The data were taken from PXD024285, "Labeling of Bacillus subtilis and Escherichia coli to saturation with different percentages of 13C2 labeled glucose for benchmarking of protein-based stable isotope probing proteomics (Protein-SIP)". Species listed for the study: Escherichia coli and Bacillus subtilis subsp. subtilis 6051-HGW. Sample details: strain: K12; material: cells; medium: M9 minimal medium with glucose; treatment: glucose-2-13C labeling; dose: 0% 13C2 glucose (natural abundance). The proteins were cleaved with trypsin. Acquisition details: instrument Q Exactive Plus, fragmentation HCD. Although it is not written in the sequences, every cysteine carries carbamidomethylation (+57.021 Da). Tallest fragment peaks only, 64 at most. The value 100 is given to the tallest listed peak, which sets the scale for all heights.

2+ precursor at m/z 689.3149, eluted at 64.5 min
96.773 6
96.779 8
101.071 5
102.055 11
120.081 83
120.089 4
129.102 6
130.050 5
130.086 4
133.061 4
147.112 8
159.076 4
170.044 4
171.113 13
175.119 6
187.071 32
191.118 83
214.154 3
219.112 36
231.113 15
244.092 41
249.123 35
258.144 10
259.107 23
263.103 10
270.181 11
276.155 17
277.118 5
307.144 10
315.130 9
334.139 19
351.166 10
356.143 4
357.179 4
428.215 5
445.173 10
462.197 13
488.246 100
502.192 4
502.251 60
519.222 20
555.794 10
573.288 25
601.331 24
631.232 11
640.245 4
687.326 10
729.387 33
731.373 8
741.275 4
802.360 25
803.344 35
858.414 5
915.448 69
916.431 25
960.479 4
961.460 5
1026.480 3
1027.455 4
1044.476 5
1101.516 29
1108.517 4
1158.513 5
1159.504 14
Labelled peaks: y1 +R (175.12), y4 +PSE (488.25), y5 +L (601.33), y6 +Q (729.39), y8 +GE (915.45), y10 +GE (1101.52), b2 +EF (277.12), b3 +G (334.14), y9-H2O (1026.48), b2-H2O (259.11), b4-H2O (445.17), b5-H2O (502.19), b6-H2O (631.23), a1 (102.06), a2 (249.12), int. GE-CO (159.08), int. GE (187.07), int. GEG (244.09), int. GEQ (315.13), int. GEQL (428.22), imm Q (101.07), imm F (120.08)
Peptide call: EFGEGEQLPSER
Posterior probability: 95%
Mods: none; Formula: C58H88N16O23; Calculated monoisotopic mass: 1376.6208 Da; Mass error: -4.0 ppm; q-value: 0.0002; Protein's organism: Escherichia coli; Measured neutral mass: 1376.615 Da; Residues whose order the peaks leave open: E1-F2, G5-E6, P9-E11